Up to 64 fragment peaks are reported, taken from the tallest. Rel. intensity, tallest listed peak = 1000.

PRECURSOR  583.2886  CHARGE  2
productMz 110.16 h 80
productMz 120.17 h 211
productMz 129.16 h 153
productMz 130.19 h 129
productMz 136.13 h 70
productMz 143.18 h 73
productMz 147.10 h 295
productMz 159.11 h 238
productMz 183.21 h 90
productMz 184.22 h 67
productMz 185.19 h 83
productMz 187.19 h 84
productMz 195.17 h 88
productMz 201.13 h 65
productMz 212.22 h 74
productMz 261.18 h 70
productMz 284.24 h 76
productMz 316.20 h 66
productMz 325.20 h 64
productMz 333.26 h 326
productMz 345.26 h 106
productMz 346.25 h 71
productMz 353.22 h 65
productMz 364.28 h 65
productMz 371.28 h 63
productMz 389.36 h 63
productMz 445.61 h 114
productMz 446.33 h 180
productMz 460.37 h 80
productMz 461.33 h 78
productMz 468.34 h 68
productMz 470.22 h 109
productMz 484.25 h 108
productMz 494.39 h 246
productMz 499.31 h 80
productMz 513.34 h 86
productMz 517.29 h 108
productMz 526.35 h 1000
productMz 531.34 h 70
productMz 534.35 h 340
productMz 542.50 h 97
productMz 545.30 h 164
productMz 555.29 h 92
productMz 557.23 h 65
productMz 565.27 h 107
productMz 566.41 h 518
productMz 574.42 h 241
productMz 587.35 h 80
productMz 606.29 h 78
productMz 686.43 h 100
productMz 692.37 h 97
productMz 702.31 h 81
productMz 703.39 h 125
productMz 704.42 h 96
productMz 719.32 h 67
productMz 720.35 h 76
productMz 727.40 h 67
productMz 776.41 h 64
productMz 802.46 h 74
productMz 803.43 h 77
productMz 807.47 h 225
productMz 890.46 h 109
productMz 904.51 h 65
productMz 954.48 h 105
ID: NPM[+15.9949]DFVLWK
Confidence: 0.99
Modifications: oxidation on M3; Chemical formula: C55H80N12O14S; Monoisotopic mass: 1164.5638 Da; Precursor mass error: -1.0 ppm; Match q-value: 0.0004; Neutral mass: 1164.563 Da; Order not fixed by the main ion series: none
Assigned peaks:
- imm F, 120.17
- y1-H2O, 129.16
- y1, 147.10
- imm W, 159.11
- b2-NH3, 195.17
- b2, 212.22
- y2-NH3, 316.20
- y2, 333.26
- y3, 446.33
- y8-H2O++, 517.29
- y8++, 526.35
- y4, 545.30
- prec-H2O++, 574.42
- y5, 692.37
- b6-H2O, 702.31
- b6-NH3, 703.39
- b6, 720.35
- y6, 807.47
- y7, 954.48

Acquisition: Species of origin: Salmonella phage SPN3US. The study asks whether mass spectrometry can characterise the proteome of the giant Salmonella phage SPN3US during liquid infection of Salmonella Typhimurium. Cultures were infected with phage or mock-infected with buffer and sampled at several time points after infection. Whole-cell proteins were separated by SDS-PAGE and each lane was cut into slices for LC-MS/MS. Conditions of this sample: material: cells; medium: M9CA medium with glucose. The digesting enzyme was trypsin. Data acquired on Orbitrap Fusion Lumos. Fragment tolerance: 0.5 m/z.